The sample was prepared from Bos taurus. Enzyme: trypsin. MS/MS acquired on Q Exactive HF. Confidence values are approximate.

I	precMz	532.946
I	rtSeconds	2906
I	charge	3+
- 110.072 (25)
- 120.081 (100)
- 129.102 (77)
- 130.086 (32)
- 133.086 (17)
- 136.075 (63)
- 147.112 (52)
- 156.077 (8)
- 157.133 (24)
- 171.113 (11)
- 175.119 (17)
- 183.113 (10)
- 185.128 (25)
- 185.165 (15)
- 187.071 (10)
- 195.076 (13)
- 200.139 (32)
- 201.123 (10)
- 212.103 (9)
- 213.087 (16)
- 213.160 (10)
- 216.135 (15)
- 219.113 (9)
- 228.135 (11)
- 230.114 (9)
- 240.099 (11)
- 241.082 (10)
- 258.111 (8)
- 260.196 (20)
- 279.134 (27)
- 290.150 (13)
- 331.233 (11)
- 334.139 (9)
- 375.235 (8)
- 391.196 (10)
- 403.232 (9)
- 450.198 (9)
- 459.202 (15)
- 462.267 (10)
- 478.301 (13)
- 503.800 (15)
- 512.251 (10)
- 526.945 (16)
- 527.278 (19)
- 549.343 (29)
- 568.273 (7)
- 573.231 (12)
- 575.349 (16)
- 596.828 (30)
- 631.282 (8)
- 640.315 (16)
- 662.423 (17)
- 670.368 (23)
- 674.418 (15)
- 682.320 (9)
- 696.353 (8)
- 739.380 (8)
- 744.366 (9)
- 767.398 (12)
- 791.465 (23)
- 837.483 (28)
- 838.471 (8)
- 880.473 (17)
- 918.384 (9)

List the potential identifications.
QEFGESKEIAFAIK [confident, 99%]

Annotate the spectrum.
imm F at 120.081, y1-H2O at 129.102, y1 at 147.112, y1-NH3 at 130.086, y11++ at 596.828, y5 at 549.343, int IA at 185.128, int IA-CO at 157.133, y12++ at 670.368, y7 at 791.465, y2 at 260.196, parent-H2O+++ iso1 at 527.278, y6 at 662.423, parent-H2O+++ at 526.945, y9++ at 503.800, int SK at 216.135, b8-H2O++ at 459.202, int AFA at 290.150, y4 at 478.301, b5-H2O at 573.231, b2-H2O at 240.099, y3 at 331.233, b2-NH3 at 241.082, int GE at 187.071, a2 at 230.114, int AF at 219.113, int IAFA at 403.232, int EFG at 334.139, b8-NH3 at 918.384, b2 at 258.111

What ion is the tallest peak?
m/z 120.081, ion imm F, the immonium ion of phenylalanine.

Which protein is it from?
Methylmalonyl-CoA mutase, mitochondrial (MMUT, Q9GK13), residues 589 to 602.